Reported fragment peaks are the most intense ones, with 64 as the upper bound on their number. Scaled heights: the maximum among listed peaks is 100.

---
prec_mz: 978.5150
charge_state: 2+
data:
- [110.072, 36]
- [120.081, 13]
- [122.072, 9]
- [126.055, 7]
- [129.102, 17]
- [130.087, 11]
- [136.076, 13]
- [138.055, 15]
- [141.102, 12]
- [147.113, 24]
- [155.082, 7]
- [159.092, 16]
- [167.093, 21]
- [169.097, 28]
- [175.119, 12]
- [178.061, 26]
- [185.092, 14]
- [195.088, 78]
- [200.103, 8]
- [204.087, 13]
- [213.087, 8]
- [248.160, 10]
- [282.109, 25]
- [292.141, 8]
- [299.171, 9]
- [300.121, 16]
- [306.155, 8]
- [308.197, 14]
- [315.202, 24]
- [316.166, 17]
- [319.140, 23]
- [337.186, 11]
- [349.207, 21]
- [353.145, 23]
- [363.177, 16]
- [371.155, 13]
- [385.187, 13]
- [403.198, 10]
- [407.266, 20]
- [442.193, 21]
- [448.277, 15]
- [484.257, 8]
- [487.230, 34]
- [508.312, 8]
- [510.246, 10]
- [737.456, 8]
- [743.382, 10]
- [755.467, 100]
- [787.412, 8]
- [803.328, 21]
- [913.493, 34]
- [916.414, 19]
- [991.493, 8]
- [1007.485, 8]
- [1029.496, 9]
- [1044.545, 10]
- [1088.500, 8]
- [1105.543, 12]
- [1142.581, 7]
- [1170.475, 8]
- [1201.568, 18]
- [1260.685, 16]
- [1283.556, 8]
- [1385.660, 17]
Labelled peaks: 147.11 [y(1) +K]; 248.16 [y(2) +T]; 349.21 [y(3) +T]; 448.28 [y(4) +V]; 755.47 [y(7) +PPI]; 1260.69 [y(11)]; 195.09 [b(2) +GH]; 292.14 [b(3) +P]; 363.18 [b(4) +A]; 510.25 [b(5) +F]; 1201.57 [b(11)]; 129.10 [y(1)-H2O]; 130.09 [y(1)-NH3]; 737.46 [y(7)-H2O]; 167.09 [a(2)]; 306.16 [internal HPA]; 308.20 [internal LPP]; 316.17 [internal PAF]; 403.20 [internal PAFS]; 407.27 [internal PPIV]; 508.31 [internal PPIVT]; 110.07 [imm H]; 120.08 [imm F]; 136.08 [imm Y]
Interpretation: GHPAFSVYDNLPPIVTTK 99%
Modified residues: none
Elemental formula: C91H138N22O26
Calculated monoisotopic mass: 1955.0153 Da
Error: +0.1 ppm
Explained intensity: 47%
Bonds covered: 10 of 17
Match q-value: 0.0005
Measured neutral mass: 1955.015 Da
Order taken from the database: G1-H2, S6-V7, Y8-L11, P12-I14

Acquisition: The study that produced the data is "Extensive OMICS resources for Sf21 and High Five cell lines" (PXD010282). The study covers Spodoptera frugiperda and Trichoplusia ni. Sample conditions: strain: Sf21; material: cells; extract: tryptic peptides, high pH reversed-phase prefractionated; method: MaxQuant Andromeda peak list, HCD FTMS. Peptides were produced with trypsin as the protease. Note that fragments of known charge are reported as if singly charged.